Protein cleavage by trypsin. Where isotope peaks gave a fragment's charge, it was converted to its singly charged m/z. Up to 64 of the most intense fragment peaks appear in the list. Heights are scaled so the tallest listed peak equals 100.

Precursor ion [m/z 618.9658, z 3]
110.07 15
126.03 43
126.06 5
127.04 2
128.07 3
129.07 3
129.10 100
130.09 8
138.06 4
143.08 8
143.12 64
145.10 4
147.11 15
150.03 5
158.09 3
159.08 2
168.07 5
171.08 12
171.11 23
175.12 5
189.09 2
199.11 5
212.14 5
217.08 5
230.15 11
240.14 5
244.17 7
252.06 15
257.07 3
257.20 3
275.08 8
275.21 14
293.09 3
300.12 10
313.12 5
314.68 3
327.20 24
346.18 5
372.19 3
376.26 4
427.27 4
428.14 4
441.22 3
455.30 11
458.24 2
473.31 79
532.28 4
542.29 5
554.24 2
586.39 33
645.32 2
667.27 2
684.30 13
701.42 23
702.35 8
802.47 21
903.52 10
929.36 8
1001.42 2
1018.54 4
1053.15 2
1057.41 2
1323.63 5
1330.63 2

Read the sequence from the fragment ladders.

A precursor at m/z 618.9658 with charge 3+ means a neutral mass of 1853.876 Da.

y series, read from the C-terminus, starting from water plus a proton (19.018):
y1 147.11: +128.09 = K
y2 275.21: +128.10 = K
y3 376.26: +101.05 = T
y4 473.31: +97.05 = P
y5 586.39: +113.08 = L/I
y6 701.42: +115.03 = D
y7 802.47: +101.05 = T
y8 903.52: +101.05 = T
y9 1018.54: +115.02 = D
Going from the last y ion to the whole peptide (MH+): 836.34 = a stretch of undetermined residues

Reading from the N-terminal end, the b series starts at a proton (1.007):
b2 171.11: +170.10 = a gap that fits A + V, or G + L/I (order open)
b4 427.27: +256.16 = a gap that fits K + Q (order open)
b5 542.29: +115.02 = D

b 542.29 plus y 1018.54 differs from the neutral mass plus two protons by 295.06 = a stretch of undetermined residues

Partial sequence: <170.10><256.16>D<295.06>DTTDLPTKK. Any L could be I.

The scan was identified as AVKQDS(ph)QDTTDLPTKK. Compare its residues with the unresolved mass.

AV weighs 170.106, for the gap of 170.10.
KQ weighs 256.154, for the gap of 256.16.
S(ph)Q weighs 295.057, for the gap of 295.06.
Whole peptide: calculated 1853.877 Da, measured 1853.876.

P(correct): 99%
Labelled peaks: 129.10 y1-H2O; 130.09 y1-NH3; 143.12 a2; 147.11 y1; 171.11 b2; 189.09 internal-DT-CO; 199.11 internal-PT; 212.14 internal-TK-H2O; 217.08 internal-DT; 230.15 internal-TK; 257.20 y2-H2O; 275.21 y2; 327.20 internal-PTK; 372.19 internal-KQD; 376.26 y3; 427.27 b4; 455.30 y4-H2O; 473.31 y4; 542.29 b5; 586.39 y5; 701.42 y6; 802.47 y7; 903.52 y8; 1018.54 y9